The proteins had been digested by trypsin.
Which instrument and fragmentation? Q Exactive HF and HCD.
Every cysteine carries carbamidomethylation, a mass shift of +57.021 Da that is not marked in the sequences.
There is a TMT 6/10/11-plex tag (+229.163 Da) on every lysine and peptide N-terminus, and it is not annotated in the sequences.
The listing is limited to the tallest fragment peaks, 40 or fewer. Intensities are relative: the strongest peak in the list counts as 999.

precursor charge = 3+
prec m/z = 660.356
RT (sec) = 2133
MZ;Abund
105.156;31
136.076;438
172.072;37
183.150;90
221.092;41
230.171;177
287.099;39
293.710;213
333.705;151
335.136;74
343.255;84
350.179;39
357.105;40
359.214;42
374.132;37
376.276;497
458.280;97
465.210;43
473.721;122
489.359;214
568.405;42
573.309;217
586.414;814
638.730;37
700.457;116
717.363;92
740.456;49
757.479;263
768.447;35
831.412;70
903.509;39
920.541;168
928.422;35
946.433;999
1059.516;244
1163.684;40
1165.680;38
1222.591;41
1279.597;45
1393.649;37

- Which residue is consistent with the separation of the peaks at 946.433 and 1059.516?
  The interval measures 113.083 and matches leucine or isoleucine (L/I), residue mass 113.084.

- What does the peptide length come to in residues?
  The peptide is 14 residues long.

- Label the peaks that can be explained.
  {"136.076": "imm(Y)", "172.072": "int GN", "221.092": "int YG", "230.171": "cleaved tag", "287.099": "int GND", "293.710": "y(3)++", "335.136": "int YGN", "359.214": "b(1)", "374.132": "int DSGN", "376.276": "y(1)", "458.280": "b(2)", "489.359": "y(2)", "568.405": "y(3)-H2O", "573.309": "b(3)", "586.414": "y(3)", "700.457": "y(4)", "717.363": "b(5)", "740.456": "y(5)-NH3", "757.479": "y(5)", "831.412": "b(6)", "903.509": "y(6)-NH3", "920.541": "y(6)", "928.422": "b(7)-H2O", "946.433": "b(7)", "1059.516": "b(8)", "1222.591": "b(9)", "1279.597": "b(10)", "1393.649": "b(11)"}

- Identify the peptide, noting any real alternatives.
  EVDSGNDIYGNPIK - very strong, 99%

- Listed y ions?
  y1, y2, y3, y4, y5 and y6.